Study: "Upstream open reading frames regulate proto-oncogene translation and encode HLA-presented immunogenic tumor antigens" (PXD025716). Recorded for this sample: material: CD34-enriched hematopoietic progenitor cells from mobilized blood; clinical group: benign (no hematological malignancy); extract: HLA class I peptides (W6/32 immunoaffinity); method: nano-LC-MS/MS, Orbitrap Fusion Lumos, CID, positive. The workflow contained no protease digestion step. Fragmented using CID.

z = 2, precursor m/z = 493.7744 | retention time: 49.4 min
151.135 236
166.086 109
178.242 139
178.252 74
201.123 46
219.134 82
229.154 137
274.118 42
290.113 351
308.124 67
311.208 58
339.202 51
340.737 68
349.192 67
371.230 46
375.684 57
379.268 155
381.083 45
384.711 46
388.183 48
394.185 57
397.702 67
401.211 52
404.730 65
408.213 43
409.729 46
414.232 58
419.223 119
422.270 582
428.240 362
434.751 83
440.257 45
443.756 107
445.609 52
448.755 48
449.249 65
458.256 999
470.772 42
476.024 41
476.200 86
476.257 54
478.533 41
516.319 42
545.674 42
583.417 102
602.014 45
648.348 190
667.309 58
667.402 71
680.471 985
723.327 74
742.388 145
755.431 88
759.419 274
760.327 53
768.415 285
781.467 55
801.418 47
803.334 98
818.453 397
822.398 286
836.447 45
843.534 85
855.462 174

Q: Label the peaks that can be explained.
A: 201.123: y(2)-H2O | 219.134: y(2) | 311.208: a(4) | 339.202: b(4) | 384.711: b(7)²⁺ | 409.729: y(7)²⁺ | 419.223: b(8)-H2O²⁺ | 449.249: y(8)-H2O²⁺ | 458.256: y(8)²⁺ | 648.348: y(5) | 768.415: b(7) | 818.453: y(7)

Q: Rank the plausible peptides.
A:
1. APGIRSWSL [very strong, 99%]